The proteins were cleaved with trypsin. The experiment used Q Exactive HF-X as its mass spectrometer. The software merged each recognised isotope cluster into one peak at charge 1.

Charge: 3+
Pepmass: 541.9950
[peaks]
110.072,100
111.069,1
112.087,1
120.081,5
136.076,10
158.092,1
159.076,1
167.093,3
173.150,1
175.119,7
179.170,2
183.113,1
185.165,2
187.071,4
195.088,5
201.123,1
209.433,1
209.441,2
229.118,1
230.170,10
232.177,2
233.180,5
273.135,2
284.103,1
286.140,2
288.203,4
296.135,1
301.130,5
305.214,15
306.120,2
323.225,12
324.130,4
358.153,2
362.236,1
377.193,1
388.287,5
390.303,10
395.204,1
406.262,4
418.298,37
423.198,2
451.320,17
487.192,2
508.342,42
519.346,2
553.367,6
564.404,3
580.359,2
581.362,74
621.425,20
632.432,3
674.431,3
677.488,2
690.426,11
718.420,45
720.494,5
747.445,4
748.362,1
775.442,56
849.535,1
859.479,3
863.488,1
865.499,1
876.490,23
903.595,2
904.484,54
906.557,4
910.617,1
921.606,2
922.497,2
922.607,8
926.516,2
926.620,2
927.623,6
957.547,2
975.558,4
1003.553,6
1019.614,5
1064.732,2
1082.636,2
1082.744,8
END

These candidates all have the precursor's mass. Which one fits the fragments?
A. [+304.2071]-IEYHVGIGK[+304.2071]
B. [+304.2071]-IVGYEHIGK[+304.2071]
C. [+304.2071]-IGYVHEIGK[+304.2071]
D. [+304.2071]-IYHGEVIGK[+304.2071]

Option: D; peptide: [+304.2071]-IYHGEVIGK[+304.2071].

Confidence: secure
Explained peaks: H immonium = 110.072; Y immonium = 136.076; int. GE-CO = 159.076; int. HG-CO = 167.093; int. GE = 187.071; int. HG = 195.088; int. EV-CO = 201.123; int. EV = 229.118; int. YH-CO = 273.135; int. GEV = 286.140; int. YH = 301.130; cleaved tag = 305.214; int. HGE-H2O = 306.120; int. HGE = 324.130; int. YHG = 358.153; a1 = 390.303; b1 = 418.298; int. HGEV = 423.198; y1 = 451.320; int. YHGE = 487.192; y2 = 508.342; a2 = 553.367; b2 = 581.362; y3 = 621.425; a3 = 690.426; b3 = 718.420; y4 = 720.494; a4 = 747.445; b4 = 775.442; y5 = 849.535; a5 = 876.490; b5 = 904.484; y6 = 906.557; a6 = 975.558; b6 = 1003.553